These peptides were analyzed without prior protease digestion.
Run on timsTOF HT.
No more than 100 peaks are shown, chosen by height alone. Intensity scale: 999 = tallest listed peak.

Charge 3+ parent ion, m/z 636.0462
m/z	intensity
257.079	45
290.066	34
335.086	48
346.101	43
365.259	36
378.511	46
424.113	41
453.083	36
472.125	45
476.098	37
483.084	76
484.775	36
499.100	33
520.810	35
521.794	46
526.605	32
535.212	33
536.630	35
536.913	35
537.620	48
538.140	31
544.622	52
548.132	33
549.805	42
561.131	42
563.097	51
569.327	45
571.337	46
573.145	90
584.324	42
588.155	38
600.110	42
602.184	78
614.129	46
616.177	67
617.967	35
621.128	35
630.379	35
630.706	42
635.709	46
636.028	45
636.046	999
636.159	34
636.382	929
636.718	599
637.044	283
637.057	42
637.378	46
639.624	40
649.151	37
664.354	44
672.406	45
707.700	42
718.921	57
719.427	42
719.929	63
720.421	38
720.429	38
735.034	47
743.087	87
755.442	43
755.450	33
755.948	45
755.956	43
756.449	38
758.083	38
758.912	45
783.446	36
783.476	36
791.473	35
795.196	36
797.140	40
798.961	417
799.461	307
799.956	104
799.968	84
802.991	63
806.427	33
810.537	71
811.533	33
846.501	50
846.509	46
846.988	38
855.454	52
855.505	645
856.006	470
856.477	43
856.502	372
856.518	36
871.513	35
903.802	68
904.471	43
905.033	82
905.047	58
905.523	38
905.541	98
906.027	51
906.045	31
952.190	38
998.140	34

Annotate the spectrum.
719.93 = y(14)++ | 755.45 = y(15)++ | 798.96 = y(16)++ | 855.51 = y(17)++ | 905.03 = y(18)++ | 569.33 = b(6) | 484.78 = b(10)++ | 584.32 = b(13)++ | 718.92 = b(15)++ | 846.50 = y(17)-H2O++ | 846.99 = y(17)-NH3++ | 871.51 = b(18)-H2O++ | 630.38 = precursor-NH3+++ | 636.05 = precursor+++ | 636.38 = precursor+++ M+1 | 636.72 = precursor+++ M+2 | 637.06 = precursor+++ M+3 | 719.43 = b(15)++ M+1 | 720.43 = y(14)++ M+1 | 755.95 = y(15)++ M+1 | 755.96 = y(15)++ M+1 | 756.45 = y(15)++ M+2 | 799.46 = y(16)++ M+1 | 799.96 = y(16)++ M+2 | 799.97 = y(16)++ M+2 | 856.01 = y(17)++ M+1 | 856.50 = y(17)++ M+2 | 905.54 = y(18)++ M+1 | 906.05 = y(18)++ M+2

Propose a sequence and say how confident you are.
PVLSATSRGVAGALRPLLQ
Est. probability: 0.99
Also possible: none

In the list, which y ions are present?
y14, y15, y16, y17 and y18.

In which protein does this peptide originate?
Cytochrome b-c1 complex subunit Rieske, mitochondrial (Uqcrfs1, Q9CR68), residues 13 to 31.

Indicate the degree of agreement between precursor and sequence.
Expected m/z 636.0459; deviation +0.4 ppm.

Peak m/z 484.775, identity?
m/z 484.775 is labelled b(10)++, which refers to the first 10 residues (PVLSATSRGV), charge 2+.